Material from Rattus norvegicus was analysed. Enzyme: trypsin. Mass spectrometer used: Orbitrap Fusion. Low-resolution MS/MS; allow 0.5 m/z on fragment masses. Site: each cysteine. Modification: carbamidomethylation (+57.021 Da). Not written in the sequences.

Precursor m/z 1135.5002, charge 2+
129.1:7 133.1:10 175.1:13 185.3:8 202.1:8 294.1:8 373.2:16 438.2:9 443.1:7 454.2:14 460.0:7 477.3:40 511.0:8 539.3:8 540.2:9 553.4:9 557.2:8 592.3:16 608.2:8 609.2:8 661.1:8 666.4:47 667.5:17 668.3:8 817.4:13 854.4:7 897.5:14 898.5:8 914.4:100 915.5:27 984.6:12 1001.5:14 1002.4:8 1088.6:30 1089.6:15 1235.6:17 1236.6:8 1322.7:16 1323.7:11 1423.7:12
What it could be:
  NSGSNNSSVTSFSSPPQDSSQR (0.99)
Elemental formula: C89H140N30O40; Calculated monoisotopic mass: 2268.9843 Da; Intensity explained: 68%; Bond coverage: 13 of 21; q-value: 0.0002; Neutral mass: 2268.986 Da
Annotated peaks: {"175.1": "y1", "202.1": "b2", "373.2": "y3-NH3", "443.1": "b5-NH3", "460.0": "b5", "477.3": "y4", "557.2": "b6-NH3", "592.3": "y5", "661.1": "b7", "817.4": "y7", "897.5": "y8-NH3", "898.5": "y8-NH3 M+1", "914.4": "y8", "915.5": "y8 M+1", "1001.5": "y9", "1002.4": "y9 M+1", "1088.6": "y10", "1089.6": "y10 M+1", "1235.6": "y11", "1236.6": "y11 M+1", "1322.7": "y12", "1323.7": "y12 M+1", "1423.7": "y13"}